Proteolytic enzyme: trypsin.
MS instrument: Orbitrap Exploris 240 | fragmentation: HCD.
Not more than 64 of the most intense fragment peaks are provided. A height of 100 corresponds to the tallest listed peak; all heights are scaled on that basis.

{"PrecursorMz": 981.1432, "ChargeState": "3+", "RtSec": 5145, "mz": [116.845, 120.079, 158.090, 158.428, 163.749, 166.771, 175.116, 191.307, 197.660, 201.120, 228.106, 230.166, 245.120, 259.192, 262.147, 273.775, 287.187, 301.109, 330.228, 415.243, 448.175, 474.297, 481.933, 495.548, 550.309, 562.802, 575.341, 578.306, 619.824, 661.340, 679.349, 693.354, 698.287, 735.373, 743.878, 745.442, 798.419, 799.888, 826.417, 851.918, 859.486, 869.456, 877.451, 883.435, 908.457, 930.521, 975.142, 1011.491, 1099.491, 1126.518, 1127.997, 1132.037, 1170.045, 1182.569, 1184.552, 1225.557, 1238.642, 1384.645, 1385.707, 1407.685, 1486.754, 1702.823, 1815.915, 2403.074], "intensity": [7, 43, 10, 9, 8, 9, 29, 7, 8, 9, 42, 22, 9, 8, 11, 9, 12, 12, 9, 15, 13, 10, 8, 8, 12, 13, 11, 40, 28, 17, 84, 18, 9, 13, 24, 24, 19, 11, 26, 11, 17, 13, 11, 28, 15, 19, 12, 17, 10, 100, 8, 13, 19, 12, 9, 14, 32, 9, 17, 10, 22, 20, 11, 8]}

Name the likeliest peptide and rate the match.
(tmt)-GAGYTFGQDISETFNH(cam)ANGLTLVSR
Probability correct: 0.90
Close rivals: -

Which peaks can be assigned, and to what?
{"imm. F": 120.079, "y_1-NH3": 158.090, "y_1": 175.116, "internal IS": 201.120, "tag ion": 230.166, "y_2-NH3": 245.120, "a_1": 259.192, "y_2": 262.147, "b_1": 287.187, "internal GQD": 301.109, "a_2": 330.228, "b_3": 415.243, "internal FGQD": 448.175, "y_4": 474.297, "a_4": 550.309, "y_10++": 562.802, "y_5": 575.341, "b_4": 578.306, "y_11++": 619.824, "b_5-H2O": 661.340, "b_5": 679.349, "y_12++": 693.354, "y_13-NH3++": 735.373, "y_13++": 743.878, "y_7": 745.442, "a_6": 798.419, "y_14-NH3++": 799.888, "b_6": 826.417, "y_15++": 851.918, "y_8": 859.486, "b_7": 883.435, "y_16++": 908.457, "y_9": 930.521, "p-H2O+++": 975.142, "b_8": 1011.491, "b_9": 1126.518, "y_20++": 1132.037, "y_21++": 1182.569, "b_21-H2O++": 1225.557, "y_11": 1238.642, "y_12": 1385.707, "y_13": 1486.754, "y_15": 1702.823, "y_16": 1815.915}

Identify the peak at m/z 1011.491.
Ion: b_8. m/z: 1011.491. Corresponds to the first 8 residues (GAGYTFGQ), charge 1+.

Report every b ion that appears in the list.
b1, b3, b4, b5, b6, b7, b8 and b9.

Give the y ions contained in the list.
y1, y2, y4, y5, y7, y8, y9, y10, y11, y12, y13, y15, y16, y20 and y21.

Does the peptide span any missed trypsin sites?
No, none.